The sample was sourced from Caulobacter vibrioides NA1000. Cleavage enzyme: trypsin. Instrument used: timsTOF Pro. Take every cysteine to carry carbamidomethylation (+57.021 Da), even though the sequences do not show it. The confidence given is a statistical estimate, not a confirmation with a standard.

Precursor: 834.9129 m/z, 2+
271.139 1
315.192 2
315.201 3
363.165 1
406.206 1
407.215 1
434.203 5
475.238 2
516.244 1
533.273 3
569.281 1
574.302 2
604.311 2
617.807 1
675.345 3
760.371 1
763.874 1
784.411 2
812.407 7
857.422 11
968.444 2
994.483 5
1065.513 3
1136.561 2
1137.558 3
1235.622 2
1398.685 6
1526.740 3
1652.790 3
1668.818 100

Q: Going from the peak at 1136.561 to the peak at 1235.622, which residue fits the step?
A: The step is 99.061; valine (V) has residue mass 99.068 and matches it.

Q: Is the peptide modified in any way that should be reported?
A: Modifications to report: none.

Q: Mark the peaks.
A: 315.20: y3 +PAK | 475.24: y4 +C | 574.30: y5 +V | 760.37: y7 +GE | 857.42: y8 +P | 994.48: y9 +H | 1065.51: y10 +A | 1136.56: y11 +A | 1235.62: y12 +V | 1398.69: y13 +Y | 1526.74: y14 +Q | 763.87: y14++ | 271.14: b3 +AAQ | 434.20: b4 +Y | 533.27: b5 +V | 604.31: b6 +A | 675.35: b7 +A | 812.41: b8 +H | 516.24: b5-NH3 | 406.21: a4 | 784.41: a8 | 1668.82: p | 363.17: internal-AQY

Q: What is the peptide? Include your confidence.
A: AAQYVAAHPGEVCPAK (0.99)